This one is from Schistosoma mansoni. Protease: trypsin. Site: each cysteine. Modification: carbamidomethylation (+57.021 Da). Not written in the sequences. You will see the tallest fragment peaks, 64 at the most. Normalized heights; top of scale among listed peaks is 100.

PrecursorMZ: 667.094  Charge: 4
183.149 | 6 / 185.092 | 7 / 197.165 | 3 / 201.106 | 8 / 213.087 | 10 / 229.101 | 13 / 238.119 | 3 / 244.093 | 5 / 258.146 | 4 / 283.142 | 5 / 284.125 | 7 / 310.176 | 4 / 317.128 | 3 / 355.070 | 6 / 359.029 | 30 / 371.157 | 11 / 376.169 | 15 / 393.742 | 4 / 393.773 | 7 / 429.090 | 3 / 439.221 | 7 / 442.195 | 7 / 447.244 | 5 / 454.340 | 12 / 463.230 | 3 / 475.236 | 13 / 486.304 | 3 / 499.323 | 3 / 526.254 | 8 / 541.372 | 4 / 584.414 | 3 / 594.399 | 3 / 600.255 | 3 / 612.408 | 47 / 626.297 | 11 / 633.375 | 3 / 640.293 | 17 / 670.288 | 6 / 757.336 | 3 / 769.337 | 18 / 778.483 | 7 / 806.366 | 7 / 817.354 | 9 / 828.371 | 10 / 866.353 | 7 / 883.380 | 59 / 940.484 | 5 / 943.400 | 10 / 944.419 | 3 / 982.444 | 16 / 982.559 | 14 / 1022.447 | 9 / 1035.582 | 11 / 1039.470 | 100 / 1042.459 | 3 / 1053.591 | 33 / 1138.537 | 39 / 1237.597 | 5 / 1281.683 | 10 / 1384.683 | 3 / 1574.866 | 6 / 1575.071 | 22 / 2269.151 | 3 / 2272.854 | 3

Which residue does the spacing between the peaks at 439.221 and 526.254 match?
It works out to 87.033, which fits serine (S) (residue mass 87.032).

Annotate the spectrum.
  1039.470 y9
  883.380 y7
  612.408 b6
  1138.537 y10
  1053.591 b11
  769.337 y6
  640.293 y5
  982.444 y8
  376.169 y6-H2O++
  982.559 b10
  229.101 int PM
  475.236 int PMFV
  454.340 b4
  1035.582 b11-H2O
  371.157 int PSAD
  1281.683 b13
  1022.447 y9-NH3
  201.106 int PM-CO
  526.254 y4
  284.125 int DAP
  442.195 y7++
  778.483 b8-H2O
  866.353 y7-NH3
  439.221 y3
  185.092 int PS
  1237.597 y11
  244.093 int NE
  541.372 b5
  258.146 y2-H2O
  594.399 b6-H2O
  584.414 a6
  1384.683 y12

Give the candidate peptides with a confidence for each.
KVIISAPSADAPMFVVGVNENSYEK, probability 99%
Looks chimeric with: NGKYDLDFKNPHSAESTWLSPDAMANMYK, 5+, precursor 666.91. Ions: y2 310.176, b4 463.230, y5 626.297, y6 757.336, b7 806.366, y7 828.371, y8 943.400